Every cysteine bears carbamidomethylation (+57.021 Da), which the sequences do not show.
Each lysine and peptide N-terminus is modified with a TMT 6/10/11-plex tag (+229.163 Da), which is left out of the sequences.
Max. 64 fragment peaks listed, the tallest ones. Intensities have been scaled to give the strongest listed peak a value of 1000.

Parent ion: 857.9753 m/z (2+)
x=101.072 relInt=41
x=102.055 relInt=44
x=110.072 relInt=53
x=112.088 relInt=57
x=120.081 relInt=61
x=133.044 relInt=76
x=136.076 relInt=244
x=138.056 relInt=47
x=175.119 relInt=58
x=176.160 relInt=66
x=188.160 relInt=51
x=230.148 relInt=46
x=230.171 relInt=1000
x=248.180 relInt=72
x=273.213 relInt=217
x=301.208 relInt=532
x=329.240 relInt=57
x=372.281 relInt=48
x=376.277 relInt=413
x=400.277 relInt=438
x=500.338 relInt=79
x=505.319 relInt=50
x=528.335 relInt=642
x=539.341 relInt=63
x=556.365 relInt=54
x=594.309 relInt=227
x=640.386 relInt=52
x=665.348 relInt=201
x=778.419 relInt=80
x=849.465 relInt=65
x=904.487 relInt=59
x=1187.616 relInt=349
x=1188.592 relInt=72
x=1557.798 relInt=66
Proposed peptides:
* AVQPGETYTYK (99%)
Precursor error: +1.0 ppm | Measured neutral mass: 1713.936 Da | Order not fixed by the main ion series: P4-Y8
Fragment ions: immonium Q at 101.072, immonium E at 102.055, immonium Y at 136.076, intact tag at 230.171, a1 at 273.213, b1 at 301.208, a2 at 372.281, y1 at 376.277, b2 at 400.277, a3 at 500.338, b3 at 528.335, y2 at 539.341, y8(2+) at 594.309, y3 at 640.386, parent-NH3(2+) at 849.465, y8 at 1187.616

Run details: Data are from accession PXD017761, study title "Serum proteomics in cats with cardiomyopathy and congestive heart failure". The origin of the sample is Felis catus. Recorded for this sample: material: serum. Enzyme: trypsin. Tandem mass spectra were obtained on Q Exactive.